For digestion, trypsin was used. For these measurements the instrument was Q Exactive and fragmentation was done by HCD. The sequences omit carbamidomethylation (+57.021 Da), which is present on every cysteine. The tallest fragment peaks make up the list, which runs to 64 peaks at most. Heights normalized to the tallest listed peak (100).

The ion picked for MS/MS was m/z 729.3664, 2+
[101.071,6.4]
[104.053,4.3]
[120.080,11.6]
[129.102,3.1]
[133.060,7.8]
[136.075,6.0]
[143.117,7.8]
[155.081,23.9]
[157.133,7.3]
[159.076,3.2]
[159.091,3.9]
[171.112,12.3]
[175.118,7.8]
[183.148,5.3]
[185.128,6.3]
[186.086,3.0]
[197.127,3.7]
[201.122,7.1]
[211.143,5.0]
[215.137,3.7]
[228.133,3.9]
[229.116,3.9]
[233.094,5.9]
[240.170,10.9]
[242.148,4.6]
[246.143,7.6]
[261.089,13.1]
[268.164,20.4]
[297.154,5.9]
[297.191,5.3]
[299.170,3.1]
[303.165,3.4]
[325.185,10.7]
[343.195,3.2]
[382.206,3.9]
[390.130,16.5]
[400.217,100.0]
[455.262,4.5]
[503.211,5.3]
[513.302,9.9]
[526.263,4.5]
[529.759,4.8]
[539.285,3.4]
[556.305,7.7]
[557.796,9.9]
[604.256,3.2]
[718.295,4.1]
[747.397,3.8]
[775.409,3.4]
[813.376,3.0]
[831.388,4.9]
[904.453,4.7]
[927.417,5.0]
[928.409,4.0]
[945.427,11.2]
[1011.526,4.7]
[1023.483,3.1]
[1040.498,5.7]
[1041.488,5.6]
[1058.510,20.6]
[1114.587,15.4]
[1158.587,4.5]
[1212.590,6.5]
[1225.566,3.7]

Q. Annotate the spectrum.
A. 133.060 y2, 246.143 y3, 303.165 y4, 400.217 y5, 513.302 y6, 261.089 b2, 390.130 b3, 503.211 b4, 604.256 b5, 718.295 b7, 831.388 b8, 945.427 b9, 1058.510 b10, 1212.590 b12, 228.133 y3-H2O, 813.376 b8-H2O, 927.417 b9-H2O, 928.409 b9-NH3, 1040.498 b10-H2O, 1041.488 b10-NH3, 233.094 a2, 143.117 internal GL-CO, 155.081 internal PG, 159.076 internal TG, 171.112 internal GL, 183.148 internal LP-CO, 197.127 internal LT-H2O, 211.143 internal LP, 215.137 internal LT, 268.164 internal LPG, 325.185 internal NLP, 382.206 internal NLPG, 104.053 imm. M

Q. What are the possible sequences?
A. MEELTGGLNLPGLGG
Assignment confidence: 0.99

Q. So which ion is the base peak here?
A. The peak at m/z 400.217 belongs to y5, i.e. the last 5 residues (PGLGG), charge 1+.